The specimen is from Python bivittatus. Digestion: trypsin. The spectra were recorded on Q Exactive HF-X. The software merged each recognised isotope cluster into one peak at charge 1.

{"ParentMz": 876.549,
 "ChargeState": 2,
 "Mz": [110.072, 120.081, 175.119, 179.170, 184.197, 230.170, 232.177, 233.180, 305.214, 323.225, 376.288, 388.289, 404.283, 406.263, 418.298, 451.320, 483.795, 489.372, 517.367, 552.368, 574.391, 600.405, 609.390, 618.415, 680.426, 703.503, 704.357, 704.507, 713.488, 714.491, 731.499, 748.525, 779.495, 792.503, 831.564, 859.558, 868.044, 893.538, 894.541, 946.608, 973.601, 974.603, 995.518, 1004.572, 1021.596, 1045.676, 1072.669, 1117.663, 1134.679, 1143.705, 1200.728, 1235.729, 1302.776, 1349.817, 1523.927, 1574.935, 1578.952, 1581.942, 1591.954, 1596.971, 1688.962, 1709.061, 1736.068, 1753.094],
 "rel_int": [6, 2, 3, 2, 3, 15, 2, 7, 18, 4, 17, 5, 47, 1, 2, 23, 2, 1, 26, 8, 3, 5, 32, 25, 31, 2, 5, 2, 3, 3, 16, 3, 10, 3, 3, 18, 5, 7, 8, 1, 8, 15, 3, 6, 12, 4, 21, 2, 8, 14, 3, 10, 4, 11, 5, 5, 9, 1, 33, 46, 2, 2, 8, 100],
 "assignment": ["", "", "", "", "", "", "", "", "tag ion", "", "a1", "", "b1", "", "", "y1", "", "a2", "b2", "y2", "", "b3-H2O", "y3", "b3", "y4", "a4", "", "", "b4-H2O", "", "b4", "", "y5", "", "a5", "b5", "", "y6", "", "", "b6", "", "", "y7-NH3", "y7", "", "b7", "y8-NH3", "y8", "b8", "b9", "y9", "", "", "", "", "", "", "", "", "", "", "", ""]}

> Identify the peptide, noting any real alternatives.
1. [TMTpro]-VLTLQNVAGTK[TMTpro]: 99%

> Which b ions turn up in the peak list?
b1, b2, b3, b4, b5, b6, b7, b8 and b9.

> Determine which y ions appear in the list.
y1, y2, y3, y4, y5, y6, y7, y8 and y9.